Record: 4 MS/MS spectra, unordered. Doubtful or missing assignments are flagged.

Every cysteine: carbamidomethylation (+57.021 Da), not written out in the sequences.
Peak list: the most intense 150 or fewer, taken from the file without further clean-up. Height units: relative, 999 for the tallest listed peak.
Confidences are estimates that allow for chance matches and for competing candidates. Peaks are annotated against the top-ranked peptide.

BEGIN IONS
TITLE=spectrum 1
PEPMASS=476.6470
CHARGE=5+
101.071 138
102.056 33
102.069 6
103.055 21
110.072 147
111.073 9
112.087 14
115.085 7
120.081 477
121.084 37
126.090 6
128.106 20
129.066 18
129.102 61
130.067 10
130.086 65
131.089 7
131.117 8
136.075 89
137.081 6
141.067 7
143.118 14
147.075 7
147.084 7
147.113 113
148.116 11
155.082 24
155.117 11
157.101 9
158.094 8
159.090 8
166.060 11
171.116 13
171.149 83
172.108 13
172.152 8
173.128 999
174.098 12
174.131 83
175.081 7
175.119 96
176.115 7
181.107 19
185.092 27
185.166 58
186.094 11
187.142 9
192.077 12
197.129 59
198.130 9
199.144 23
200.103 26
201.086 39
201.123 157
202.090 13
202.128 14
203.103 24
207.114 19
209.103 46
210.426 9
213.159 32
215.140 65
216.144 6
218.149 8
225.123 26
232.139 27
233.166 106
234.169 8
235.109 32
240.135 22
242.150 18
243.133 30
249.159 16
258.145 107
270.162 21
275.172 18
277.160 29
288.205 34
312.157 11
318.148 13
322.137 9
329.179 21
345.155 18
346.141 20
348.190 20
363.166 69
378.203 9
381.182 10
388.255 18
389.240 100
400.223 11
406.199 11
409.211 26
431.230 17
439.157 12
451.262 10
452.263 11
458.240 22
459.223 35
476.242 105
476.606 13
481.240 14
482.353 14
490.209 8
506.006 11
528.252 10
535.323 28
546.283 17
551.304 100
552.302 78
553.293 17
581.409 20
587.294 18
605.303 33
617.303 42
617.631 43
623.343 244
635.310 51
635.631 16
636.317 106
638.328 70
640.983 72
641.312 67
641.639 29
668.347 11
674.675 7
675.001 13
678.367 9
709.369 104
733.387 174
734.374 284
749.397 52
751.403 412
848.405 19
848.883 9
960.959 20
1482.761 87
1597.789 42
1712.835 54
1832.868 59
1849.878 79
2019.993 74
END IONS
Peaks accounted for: [(175.12, "y1"), (270.16, "y4^2"), (668.35, "y5"), (378.20, "y6^2"), (1482.76, "y12"), (1597.79, "y13"), (1712.84, "y14"), (1849.88, "y15"), (617.30, "y15^3"), (960.96, "y16^2"), (640.98, "y16^3"), (2019.99, "y17"), (158.09, "y1-17"), (733.39, "y12-17^2"), (848.41, "y14-17^2"), (1832.87, "y15-17"), (233.17, "a2"), (439.16, "internal AHDD"), (101.07, "Q immonium"), (102.06, "E immonium"), (110.07, "H immonium"), (112.09, "R-17 immonium"), (120.08, "F immonium"), (159.09, "W immonium"), (121.08, "F immonium M+1"), (234.17, "a2 M+1"), (641.31, "y16^3 M+1")]
Call: FLVVAHDDGRWSLQSEAHRR
Probability: 90%

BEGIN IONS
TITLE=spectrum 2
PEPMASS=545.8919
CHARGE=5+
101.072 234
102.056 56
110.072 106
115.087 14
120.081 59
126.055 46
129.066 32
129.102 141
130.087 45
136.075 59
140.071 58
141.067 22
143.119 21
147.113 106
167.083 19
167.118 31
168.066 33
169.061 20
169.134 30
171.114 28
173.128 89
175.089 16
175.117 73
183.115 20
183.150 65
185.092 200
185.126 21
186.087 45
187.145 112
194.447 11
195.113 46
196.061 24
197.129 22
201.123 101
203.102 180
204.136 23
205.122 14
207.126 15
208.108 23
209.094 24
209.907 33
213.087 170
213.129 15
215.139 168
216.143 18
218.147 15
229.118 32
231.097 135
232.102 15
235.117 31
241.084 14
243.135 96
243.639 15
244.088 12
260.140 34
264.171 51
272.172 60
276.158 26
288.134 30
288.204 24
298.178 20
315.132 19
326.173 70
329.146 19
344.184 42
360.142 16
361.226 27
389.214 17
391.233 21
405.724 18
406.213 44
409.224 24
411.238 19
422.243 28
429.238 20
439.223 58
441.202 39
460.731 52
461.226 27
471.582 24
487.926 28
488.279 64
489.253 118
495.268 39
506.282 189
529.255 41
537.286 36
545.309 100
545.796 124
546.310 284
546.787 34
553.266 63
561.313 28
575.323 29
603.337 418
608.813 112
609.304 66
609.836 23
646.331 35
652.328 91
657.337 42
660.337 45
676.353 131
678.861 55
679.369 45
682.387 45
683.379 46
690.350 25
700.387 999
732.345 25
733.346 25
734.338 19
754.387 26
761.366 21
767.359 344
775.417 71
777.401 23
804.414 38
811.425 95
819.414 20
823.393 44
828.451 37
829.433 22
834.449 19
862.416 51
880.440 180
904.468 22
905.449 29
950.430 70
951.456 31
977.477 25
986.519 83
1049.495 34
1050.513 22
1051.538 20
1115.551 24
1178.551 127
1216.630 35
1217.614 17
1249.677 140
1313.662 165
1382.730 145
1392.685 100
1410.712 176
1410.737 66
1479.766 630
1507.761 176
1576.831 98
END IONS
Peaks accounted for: [(175.12, "y1"), (272.17, "y2"), (409.22, "y3"), (205.12, "y3^2"), (506.28, "y4"), (603.34, "y5"), (700.39, "y6"), (828.45, "y7"), (561.31, "y10^2"), (609.84, "y11^2"), (231.10, "b2"), (360.14, "b3"), (1216.63, "b11"), (608.81, "b11^2"), (406.21, "b11^3"), (1313.66, "b12"), (657.34, "b12^2"), (1410.71, "b13"), (1507.76, "b14"), (754.39, "b14^2"), (489.25, "y4-17"), (811.43, "y7-17"), (213.09, "b2-18"), (1392.69, "b13-18"), (203.10, "a2"), (1479.77, "a14"), (315.13, "internal EQG"), (391.23, "internal PPPV"), (422.24, "internal PPVQ"), (101.07, "Q immonium"), (102.06, "E immonium"), (110.07, "H immonium"), (232.10, "b2 M+1")]
Call: TEEQGAPRPLHPPPPPPVQPPPHPR
Probability: 99%

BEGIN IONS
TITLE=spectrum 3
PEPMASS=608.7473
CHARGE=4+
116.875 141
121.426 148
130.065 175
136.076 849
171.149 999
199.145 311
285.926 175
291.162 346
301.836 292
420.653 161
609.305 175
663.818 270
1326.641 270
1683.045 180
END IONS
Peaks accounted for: [(136.08, "Y immonium")]
Call: GGGVHYEDACGELEFGDDETM[+15.9949]K
Probability: 60%
Close rivals: anything else - 40%

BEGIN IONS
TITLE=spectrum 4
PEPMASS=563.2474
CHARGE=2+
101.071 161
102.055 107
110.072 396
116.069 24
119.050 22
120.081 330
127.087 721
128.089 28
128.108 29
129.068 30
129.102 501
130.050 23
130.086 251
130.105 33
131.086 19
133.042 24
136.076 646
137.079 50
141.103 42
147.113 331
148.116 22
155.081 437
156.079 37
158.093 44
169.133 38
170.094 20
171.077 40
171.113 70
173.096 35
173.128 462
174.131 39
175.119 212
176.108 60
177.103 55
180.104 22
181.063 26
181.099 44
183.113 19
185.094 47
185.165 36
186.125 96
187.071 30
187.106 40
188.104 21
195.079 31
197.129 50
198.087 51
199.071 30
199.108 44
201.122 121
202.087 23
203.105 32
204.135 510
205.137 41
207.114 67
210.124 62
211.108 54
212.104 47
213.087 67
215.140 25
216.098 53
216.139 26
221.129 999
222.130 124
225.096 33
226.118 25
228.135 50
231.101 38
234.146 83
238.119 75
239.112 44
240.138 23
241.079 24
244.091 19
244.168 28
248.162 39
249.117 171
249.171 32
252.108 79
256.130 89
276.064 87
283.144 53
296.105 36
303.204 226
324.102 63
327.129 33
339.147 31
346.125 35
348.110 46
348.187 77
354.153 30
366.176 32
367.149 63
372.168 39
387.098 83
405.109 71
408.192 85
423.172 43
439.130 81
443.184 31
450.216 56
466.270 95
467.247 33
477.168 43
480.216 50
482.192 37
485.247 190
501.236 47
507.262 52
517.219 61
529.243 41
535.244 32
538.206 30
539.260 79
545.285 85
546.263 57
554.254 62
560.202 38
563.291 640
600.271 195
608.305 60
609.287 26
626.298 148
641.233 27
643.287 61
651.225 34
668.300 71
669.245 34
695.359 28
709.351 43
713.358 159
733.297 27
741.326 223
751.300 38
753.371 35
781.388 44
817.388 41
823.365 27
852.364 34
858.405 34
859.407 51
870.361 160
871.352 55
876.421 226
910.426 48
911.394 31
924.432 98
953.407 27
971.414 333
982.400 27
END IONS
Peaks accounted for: [(147.11, "y1"), (204.14, "y2"), (303.20, "y3"), (466.27, "y4"), (626.30, "y5"), (741.33, "y6"), (870.36, "y7"), (971.41, "y8"), (155.08, "b2"), (256.13, "b3"), (129.10, "y1-18"), (130.09, "y1-17"), (186.13, "y2-18"), (187.11, "y2-17"), (852.36, "y7-18"), (953.41, "y8-18"), (238.12, "b3-18"), (482.19, "b5-18"), (127.09, "a2"), (228.14, "a3"), (346.13, "internal TED"), (387.10, "internal EDC-18"), (405.11, "internal EDC"), (423.17, "internal CYV"), (439.13, "internal DCY"), (102.06, "E immonium"), (133.04, "C(cam) immonium"), (136.08, "Y immonium"), (128.09, "a2 M+1"), (130.11, "y1-18 M+1"), (137.08, "Y immonium M+1"), (148.12, "y1 M+1"), (205.14, "y2 M+1")]
Call: GPTEDCYVGK
Probability: 99%

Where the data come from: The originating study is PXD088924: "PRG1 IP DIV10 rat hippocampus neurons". Sample source (organism): Rattus norvegicus. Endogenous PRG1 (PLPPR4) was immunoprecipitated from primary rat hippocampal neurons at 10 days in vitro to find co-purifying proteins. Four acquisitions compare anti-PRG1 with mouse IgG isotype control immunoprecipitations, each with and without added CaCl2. Proteolysis was carried out with trypsin. The spectra were recorded on Q Exactive HF-X. The software merged each recognised isotope cluster into one peak at charge 1.